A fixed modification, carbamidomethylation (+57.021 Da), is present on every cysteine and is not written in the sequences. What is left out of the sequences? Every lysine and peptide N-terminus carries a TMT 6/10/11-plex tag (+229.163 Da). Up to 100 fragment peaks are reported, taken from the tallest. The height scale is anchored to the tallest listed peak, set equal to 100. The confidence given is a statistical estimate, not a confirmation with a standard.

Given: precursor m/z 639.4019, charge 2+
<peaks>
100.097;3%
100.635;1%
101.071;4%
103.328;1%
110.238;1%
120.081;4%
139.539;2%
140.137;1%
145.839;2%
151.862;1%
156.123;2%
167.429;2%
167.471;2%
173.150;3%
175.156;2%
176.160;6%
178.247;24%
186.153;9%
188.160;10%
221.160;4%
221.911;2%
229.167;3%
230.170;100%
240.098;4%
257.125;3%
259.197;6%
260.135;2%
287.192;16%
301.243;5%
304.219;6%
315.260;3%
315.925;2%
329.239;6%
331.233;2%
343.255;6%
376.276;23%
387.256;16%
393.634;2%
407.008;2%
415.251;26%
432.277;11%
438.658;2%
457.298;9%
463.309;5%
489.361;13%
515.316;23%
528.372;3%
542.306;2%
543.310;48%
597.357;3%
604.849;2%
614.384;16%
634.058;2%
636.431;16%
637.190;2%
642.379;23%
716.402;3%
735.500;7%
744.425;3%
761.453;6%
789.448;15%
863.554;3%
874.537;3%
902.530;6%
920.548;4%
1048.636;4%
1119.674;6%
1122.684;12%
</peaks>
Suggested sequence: GQQVFLK
Match probability: 0.99
Error: -1.3 ppm | Share of listed intensity explained: 66% | Backbone bonds with an ion: 6 of 6 | Neutral mass: 1276.789 Da | Order not fixed by the main ion series: none
Assigned peaks:
  101.071 imm. Q
  120.081 imm. F
  230.170 cleaved tag
  257.125 int(QQ)
  259.197 a1
  287.192 b1
  376.276 y1
  387.256 a2
  415.251 b2
  489.361 y2
  515.316 a3
  543.310 b3
  614.384 a4
  636.431 y3
  642.379 b4
  735.500 y4
  761.453 a5
  789.448 b5
  863.554 y5
  874.537 a6
  902.530 b6

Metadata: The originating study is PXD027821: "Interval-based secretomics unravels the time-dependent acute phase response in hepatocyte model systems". Taxon: Homo sapiens. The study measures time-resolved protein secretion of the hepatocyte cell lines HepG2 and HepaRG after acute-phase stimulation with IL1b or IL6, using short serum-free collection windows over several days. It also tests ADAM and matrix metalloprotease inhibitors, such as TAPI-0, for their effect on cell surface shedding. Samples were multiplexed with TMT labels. Experimental condition: material: secretome (cell culture supernatant). The protease used was trypsin. Acquisition was done on Q Exactive.